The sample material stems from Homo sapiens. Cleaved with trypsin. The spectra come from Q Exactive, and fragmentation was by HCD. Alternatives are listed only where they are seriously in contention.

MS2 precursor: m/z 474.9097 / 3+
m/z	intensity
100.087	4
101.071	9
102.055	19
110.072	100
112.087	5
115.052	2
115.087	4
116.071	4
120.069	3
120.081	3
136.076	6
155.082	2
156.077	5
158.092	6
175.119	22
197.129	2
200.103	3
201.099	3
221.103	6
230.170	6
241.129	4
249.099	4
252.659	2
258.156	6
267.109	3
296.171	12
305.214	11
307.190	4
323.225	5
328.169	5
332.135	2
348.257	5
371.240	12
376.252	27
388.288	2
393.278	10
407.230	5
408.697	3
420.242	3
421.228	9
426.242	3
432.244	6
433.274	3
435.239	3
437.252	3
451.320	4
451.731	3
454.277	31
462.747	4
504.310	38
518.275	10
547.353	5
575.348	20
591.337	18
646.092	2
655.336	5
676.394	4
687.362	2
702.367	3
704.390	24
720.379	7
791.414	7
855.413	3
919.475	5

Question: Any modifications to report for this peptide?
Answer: Modified: yes (a TMTpro tag on the N-terminus, oxidation on M6 and oxidation on M8).

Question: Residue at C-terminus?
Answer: Arginine (R).

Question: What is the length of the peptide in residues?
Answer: It contains 9 residues.

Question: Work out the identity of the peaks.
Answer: y1 +R at 175.119 | y3 +LM[+15.9949] at 435.239 | b1 +[+304.2071]-A at 376.252 | b2 +Q at 504.310 | b3 +A at 575.348 | b4 +E at 704.390 | b5^2+ +H at 421.228 | y1-17 at 158.092 | y2-64 at 258.156 | y3-64 at 371.240 | y4-64 at 518.275 | y5-64 at 655.336 | y7-64 at 855.413 | b4-17 at 687.362 | a1 at 348.257 | a3 at 547.353 | a4 at 676.394 | QA internal at 200.103 | EH-18 internal at 249.099 | EH internal at 267.109 | imm Q at 101.071 | imm E at 102.055 | imm H at 110.072 | imm R-17 at 112.087 | intact tag at 305.214

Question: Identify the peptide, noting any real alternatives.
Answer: [+304.2071]-AQAEHM[+15.9949]LM[+15.9949]R (confident)

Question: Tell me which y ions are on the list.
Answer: y1 and y3.

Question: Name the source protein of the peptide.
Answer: 1-phosphatidylinositol 4,5-bisphosphate phosphodiesterase gamma-1 (PLCG1, P19174), residues 676 to 684.

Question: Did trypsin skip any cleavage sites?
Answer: None were missed.

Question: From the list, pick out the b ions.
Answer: b1, b2, b3, b4 and b5.